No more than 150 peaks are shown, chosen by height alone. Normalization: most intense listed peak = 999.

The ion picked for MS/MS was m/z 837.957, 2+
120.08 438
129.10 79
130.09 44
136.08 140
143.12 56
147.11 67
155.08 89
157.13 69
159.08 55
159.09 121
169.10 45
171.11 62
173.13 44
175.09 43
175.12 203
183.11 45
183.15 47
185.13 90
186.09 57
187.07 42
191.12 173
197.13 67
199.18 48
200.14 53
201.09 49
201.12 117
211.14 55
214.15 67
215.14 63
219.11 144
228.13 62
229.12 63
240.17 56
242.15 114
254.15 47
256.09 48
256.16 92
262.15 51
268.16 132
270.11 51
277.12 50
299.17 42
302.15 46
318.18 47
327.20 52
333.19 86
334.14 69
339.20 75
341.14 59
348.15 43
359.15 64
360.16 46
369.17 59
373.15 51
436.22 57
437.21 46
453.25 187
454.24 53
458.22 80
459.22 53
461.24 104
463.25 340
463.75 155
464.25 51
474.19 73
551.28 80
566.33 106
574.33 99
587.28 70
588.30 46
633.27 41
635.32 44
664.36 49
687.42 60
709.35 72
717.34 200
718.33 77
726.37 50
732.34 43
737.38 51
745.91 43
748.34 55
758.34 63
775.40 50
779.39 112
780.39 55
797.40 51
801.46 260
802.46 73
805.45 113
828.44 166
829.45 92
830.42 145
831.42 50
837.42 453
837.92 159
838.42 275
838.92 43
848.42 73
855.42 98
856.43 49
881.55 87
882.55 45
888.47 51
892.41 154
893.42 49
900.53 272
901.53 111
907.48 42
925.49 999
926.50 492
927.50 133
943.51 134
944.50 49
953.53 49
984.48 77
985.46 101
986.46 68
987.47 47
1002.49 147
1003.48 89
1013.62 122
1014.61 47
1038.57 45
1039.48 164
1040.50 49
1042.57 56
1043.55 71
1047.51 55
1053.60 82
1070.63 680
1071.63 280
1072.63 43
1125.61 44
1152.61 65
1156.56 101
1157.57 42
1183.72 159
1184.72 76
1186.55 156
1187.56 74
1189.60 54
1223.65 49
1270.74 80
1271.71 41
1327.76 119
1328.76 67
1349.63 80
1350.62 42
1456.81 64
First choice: AFEGSIGLVNLLQASR, probability 99%
PTMs: none | Cleavages seen: 14 of 15 | Specificity: one end was not made by the enzyme | Stretches of unproven order: A1-F2
Peak annotations: y10+ = 1070.63; Imm-F = 120.08; y10+ 13C = 1071.63; y8+ = 900.53; y7+ = 801.46; y1+ = 175.12; a2+ = 191.12; y11+ = 1183.72; b2+ = 219.11; y9+ = 1013.62; y13+ = 1327.76; y8+ 13C = 901.53; y4+ = 461.24; y5+ = 574.33; precursor-NH3++ = 829.45; y3+ = 333.19; y10-NH3+ = 1053.60; y12+ = 1270.74; y11+ 13C = 1184.72; y7+ 13C = 802.46; b5-H2O+ = 474.19; b6-H2O+ = 587.28; internal FEG = 334.14; y13+ 13C = 1328.76; y14+ = 1456.81; y6+ = 687.42; internal LVN = 327.20; y2+ = 262.15; b8+ = 775.40; y10+ 13C2 = 1072.63; b3+ = 348.15

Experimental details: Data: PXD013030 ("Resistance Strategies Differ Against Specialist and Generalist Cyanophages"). Sample conditions: organism: Synechococcus; treatment: cyanophage infection. Digestion enzyme: trypsin. MS/MS on Q Exactive, fragmentation by HCD.